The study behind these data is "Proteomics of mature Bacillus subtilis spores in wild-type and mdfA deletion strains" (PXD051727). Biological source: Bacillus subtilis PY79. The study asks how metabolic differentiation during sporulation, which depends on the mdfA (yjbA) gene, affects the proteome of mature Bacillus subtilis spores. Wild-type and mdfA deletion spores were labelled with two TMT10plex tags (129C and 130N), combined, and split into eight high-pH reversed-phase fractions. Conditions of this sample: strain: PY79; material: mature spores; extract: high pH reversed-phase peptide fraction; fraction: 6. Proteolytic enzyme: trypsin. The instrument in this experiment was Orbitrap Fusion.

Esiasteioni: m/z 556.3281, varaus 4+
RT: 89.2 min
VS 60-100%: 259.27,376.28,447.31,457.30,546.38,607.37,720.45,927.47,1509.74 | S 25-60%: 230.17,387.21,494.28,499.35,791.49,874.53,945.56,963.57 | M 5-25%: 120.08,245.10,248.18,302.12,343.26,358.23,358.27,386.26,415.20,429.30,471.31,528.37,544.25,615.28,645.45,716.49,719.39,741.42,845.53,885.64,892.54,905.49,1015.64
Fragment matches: 230.17 intact tag | 245.10 int PM(+15.99) | 302.12 int PM(+15.99)G | 358.27 y1-18 | 376.28 y1 | 415.20 int PM(+15.99)GI | 429.30 y2-18 | 447.31 y2 | 494.28 b2 | 528.37 y3-18 | 544.25 int PM(+15.99)GIE | 546.38 y3 | 607.37 b3 | 615.28 int PM(+15.99)GIEA | 645.45 y4 | 716.49 y5 | 720.45 b4 | 791.49 b5 | 845.53 y6 | 874.53 b6-18 | 892.54 b6 | 945.56 b7-18 | 963.57 b7 | 1015.64 y8
Ranking: {"(+229.16)-YTLIATAPM(+15.99)GIEAVVAK(+229.16)": "99%"}
Modifications: a TMT 6/10/11-plex tag on the N-terminus, oxidation on M9 and a TMT 6/10/11-plex tag on K17 | Formula: C96[13C]8H174N20[15N]2O28S | Backbone bonds with an ion: 13 of 16 | Protein: Putative RNA methyltransferase YpsC (ypsC, P50840) | Protein's organism: Bacillus subtilis | Stretches of unproven order: Y1-T2, P8-M9, G10-I11